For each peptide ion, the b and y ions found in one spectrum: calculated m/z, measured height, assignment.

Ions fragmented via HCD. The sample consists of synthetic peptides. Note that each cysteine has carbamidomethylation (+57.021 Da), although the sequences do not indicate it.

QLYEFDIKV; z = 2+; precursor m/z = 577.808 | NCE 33
    118.086   5 y_1
    242.150   20 b_2
    246.181   100 y_2
    359.265   45 y_3
    405.213   9 b_3
    457.237   3 y_7++
    474.292   17 y_4
    519.269   11 b_8++
    534.256   3 b_4
    621.361   45 y_5
    750.403   37 y_6
    913.467   45 y_7
    1026.551   5 y_8

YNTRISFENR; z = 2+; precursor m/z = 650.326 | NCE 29
    175.119   41 y_1
    278.114   14 b_2
    289.162   100 y_2
    461.249   4 y_7++
    511.773   11 y_8++
    535.262   17 b_4
    565.273   8 y_4
    568.794   3 y_9++
    648.346   8 b_5
    652.305   28 y_5
    735.378   3 b_6
    765.389   34 y_6
    882.447   11 b_7
    1011.489   95 b_8
    1125.532   29 b_9

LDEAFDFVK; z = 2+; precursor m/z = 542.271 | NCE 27
    147.113   10 y_1
    229.118   76 b_2
    246.181   6 y_2
    328.176   3 y_5++
    358.161   17 b_3
    393.250   11 y_3
    428.216   11 y_7++
    429.198   6 b_4
    508.277   14 y_4
    655.345   41 y_5
    691.293   2 b_6
    726.382   50 y_6
    855.425   100 y_7
    970.452   86 y_8

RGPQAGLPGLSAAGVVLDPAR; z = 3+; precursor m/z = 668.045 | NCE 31
    172.108   6 y_3++
    175.119   46 y_1
    246.156   4 y_2
    343.209   100 y_3
    417.733   7 b_9++
    458.236   27 y_4
    474.275   14 b_10++
    510.278   6 b_5
    517.791   14 b_11++
    553.309   7 b_12++
    567.300   14 b_6
    571.320   41 y_5
    588.828   20 b_13++
    617.339   30 b_14++
    670.388   69 y_6
    680.384   91 b_7
    769.457   14 y_7
    826.478   69 y_8
    834.458   27 b_9
    846.476   23 y_18++
    897.515   29 y_9
    923.513   6 y_20++
    947.542   24 b_10
    1034.574   11 b_11
    1055.584   13 y_11
    1105.611   9 b_12
    1233.670   14 b_14

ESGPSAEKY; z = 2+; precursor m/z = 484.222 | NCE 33
    182.081   50 y_1
    217.082   11 b_2
    274.103   2 b_3
    299.148   1 y_5++
    310.176   70 y_2
    347.674   100 y_6++
    376.185   13 y_7++
    439.219   30 y_3
    510.256   44 y_4
    529.225   3 b_6
    597.288   78 y_5
    694.341   31 y_6
    751.362   48 y_7
    786.363   2 b_8
    838.394   15 y_8

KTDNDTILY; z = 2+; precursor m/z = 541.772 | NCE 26
    182.081   62 y_1
    295.165   34 y_2
    338.151   2 b_6++
    394.693   1 b_7++
    451.235   1 b_8++
    574.247   2 b_5
    675.294   18 b_6
    788.378   100 b_7
    901.463   66 b_8

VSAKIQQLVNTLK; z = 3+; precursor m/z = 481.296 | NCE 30
    147.113   9 y_1
    187.108   13 b_2
    260.197   4 y_2
    361.245   4 y_3
    378.224   3 b_7++
    475.287   16 y_4
    499.324   1 b_5
    574.356   22 y_5
    592.872   26 y_10++
    627.382   3 b_6
    628.390   29 y_11++
    671.906   100 y_12++
    687.440   17 y_6
    755.441   5 b_7
    815.499   12 y_7
    868.525   4 b_8
    943.557   27 y_8
    1056.641   22 y_9